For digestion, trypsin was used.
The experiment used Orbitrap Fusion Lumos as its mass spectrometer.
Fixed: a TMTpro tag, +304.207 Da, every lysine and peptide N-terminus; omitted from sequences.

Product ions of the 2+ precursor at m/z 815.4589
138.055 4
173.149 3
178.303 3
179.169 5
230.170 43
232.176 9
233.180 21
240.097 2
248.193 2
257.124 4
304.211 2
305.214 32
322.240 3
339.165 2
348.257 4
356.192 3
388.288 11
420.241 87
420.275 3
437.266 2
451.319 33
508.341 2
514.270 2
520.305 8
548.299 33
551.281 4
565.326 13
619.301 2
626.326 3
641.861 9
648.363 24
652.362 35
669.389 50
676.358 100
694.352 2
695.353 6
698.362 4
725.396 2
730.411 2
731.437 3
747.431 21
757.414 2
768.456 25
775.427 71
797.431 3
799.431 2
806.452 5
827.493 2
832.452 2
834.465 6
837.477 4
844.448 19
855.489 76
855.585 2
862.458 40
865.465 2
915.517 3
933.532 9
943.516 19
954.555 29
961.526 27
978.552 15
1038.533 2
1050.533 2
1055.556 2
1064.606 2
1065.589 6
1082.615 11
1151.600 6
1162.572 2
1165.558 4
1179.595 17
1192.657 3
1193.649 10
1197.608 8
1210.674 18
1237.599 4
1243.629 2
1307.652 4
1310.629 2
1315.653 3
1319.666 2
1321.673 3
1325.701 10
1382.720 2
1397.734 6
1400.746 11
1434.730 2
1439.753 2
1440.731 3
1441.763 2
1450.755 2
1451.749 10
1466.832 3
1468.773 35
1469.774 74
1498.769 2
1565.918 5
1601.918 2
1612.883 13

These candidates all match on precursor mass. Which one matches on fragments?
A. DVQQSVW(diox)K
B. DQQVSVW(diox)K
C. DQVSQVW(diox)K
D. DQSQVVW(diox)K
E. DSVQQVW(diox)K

B fits best. Matched b and y fragment ions: 10 for A, 14 for B, 10 for C, 10 for D and 8 for E.

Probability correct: 0.90
Interpreted peaks: y1 451.32, y2 669.39, y3 768.46, y4 855.49, y5 954.56, y6 1082.62, y7 1210.67, b1 420.24, b2 548.30, b3 676.36, b4 775.43, b5 862.46, b6 961.53, b7 1179.60, y2-NH3 652.36, y4-H2O 837.48, y6-H2O 1064.61, y6-NH3 1065.59, y7-H2O 1192.66, y7-NH3 1193.65, b4-H2O 757.41, b5-H2O 844.45, b6-H2O 943.52, b7-NH3 1162.57, a2 520.31, a3 648.36, a4 747.43, a5 834.47, a6 933.53, a7 1151.60, precursor-H2O^2 806.45, internal QQ 257.12, internal QQV 356.19, intact tag 305.21